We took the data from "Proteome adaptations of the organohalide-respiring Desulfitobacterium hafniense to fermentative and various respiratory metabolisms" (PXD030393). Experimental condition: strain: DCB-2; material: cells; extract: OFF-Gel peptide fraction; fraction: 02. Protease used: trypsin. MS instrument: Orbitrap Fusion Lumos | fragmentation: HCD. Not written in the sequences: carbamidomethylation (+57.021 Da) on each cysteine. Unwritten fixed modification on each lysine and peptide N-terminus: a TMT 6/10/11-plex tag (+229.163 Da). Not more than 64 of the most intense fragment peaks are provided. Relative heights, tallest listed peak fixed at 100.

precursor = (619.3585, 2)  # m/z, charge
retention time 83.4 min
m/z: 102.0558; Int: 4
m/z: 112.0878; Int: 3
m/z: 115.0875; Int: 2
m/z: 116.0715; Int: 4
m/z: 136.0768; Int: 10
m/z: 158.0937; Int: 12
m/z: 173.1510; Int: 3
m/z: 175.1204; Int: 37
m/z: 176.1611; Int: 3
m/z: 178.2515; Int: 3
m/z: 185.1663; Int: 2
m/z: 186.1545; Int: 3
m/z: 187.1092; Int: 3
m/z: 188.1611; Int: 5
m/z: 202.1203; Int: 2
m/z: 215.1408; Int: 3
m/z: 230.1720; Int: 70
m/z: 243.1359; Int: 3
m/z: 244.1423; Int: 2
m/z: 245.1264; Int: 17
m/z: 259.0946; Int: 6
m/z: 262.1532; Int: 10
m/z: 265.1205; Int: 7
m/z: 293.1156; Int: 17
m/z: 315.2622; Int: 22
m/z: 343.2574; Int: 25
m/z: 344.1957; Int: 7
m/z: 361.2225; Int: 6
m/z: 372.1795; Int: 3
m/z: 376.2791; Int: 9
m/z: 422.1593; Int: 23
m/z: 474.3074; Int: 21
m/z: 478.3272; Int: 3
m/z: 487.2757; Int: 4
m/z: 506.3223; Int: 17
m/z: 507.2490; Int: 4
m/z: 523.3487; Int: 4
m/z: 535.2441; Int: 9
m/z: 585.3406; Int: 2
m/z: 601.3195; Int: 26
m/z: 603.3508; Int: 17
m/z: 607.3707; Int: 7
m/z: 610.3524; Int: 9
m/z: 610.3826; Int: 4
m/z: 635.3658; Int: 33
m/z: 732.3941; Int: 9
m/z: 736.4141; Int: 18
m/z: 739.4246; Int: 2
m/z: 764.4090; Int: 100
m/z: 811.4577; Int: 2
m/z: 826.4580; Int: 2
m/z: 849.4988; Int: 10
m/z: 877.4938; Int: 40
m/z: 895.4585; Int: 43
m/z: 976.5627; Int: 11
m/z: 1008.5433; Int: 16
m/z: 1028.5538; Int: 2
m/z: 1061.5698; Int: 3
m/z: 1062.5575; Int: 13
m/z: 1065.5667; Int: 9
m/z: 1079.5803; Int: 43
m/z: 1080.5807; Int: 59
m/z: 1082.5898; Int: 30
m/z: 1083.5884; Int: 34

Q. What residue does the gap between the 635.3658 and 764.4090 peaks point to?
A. gap=129.0432; residue=glutamate (E); residue mass=129.0426

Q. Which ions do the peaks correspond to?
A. {"y1": 175.1204, "y2": 262.1532, "y3": 361.2225, "y4": 474.3074, "y5": 603.3508, "y6": 732.3941, "y7": 895.4585, "b1": 343.2574, "b2": 506.3223, "b3": 635.3658, "b4": 764.4090, "b5": 877.4938, "b6": 976.5627, "y1-NH3": 158.0937, "y2-H2O": 244.1423, "y2-NH3": 245.1264, "y3-NH3": 344.1957, "y5-H2O": 585.3406, "a1": 315.2622, "a2": 478.3272, "a3": 607.3707, "a4": 736.4141, "a5": 849.4988, "precursor-H2O^2": 610.3524, "int. VS": 187.1092, "int. EI-CO": 215.1408, "int. EI": 243.1359, "int. EE": 259.0946, "int. YE-CO": 265.1205, "int. YE": 293.1156, "int. EEI": 372.1795, "int. YEE": 422.1593, "int. YEEI": 535.2441, "E immonium": 102.0558, "R-NH3 immonium": 112.0878, "Y immonium": 136.0768, "tag ion": 230.1720}

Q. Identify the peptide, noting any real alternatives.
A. IYEEIVSR (very high)

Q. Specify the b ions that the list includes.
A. b1, b2, b3, b4, b5 and b6.

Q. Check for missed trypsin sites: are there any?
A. None were missed.